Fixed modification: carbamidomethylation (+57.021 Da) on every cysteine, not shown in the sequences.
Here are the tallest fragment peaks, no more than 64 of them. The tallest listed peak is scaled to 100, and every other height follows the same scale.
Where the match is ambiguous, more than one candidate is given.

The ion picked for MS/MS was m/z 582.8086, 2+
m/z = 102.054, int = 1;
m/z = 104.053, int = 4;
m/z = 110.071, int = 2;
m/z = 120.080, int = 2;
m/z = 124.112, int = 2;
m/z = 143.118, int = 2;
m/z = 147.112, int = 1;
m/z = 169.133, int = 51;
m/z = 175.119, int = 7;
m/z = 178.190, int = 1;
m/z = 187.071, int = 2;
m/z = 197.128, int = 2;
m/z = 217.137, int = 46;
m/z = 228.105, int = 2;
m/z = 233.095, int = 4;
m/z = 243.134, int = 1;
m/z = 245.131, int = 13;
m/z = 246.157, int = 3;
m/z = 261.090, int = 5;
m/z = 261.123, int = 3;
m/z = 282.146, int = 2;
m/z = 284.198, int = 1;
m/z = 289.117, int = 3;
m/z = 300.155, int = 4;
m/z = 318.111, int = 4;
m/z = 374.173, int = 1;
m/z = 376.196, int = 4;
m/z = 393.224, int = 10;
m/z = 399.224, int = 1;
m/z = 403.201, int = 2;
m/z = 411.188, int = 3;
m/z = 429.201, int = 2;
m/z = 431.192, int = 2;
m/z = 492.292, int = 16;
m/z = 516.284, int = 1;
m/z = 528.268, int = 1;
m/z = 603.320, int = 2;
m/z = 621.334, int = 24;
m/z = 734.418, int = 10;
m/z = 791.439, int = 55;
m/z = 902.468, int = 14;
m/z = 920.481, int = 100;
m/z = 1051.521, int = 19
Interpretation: LMEGLEVFAR
Probability: 99%
Competing matches: none
Modifications: none
Elemental formula: C52H85N13O15S
Calculated mass: 1163.6009 Da
Error: +1.5 ppm
Explained intensity: 82%
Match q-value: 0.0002
Measured neutral mass: 1163.603 Da
Labelled peaks: 102.054 [E immonium]; 104.053 [M immonium]; 120.080 [F immonium]; 175.119 [y1]; 187.071 [int EG]; 217.137 [a2]; 233.095 [int ME-CO]; 243.134 [int LE]; 245.131 [b2]; 246.157 [y2]; 261.090 [int ME]; 282.146 [int EGL-H2O]; 300.155 [int EGL]; 318.111 [int MEG]; 374.173 [b3]; 376.196 [y3-NH3]; 393.224 [y3]; 399.224 [int GLEV]; 403.201 [a4]; 431.192 [b4]; 492.292 [y4]; 603.320 [y5-H2O]; 621.334 [y5]; 734.418 [y6]; 791.439 [y7]; 902.468 [y8-H2O]; 920.481 [y8]; 1051.521 [y9]

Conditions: The sample was digested using trypsin. The mass spectrometer used for acquisition was Orbitrap Fusion Lumos.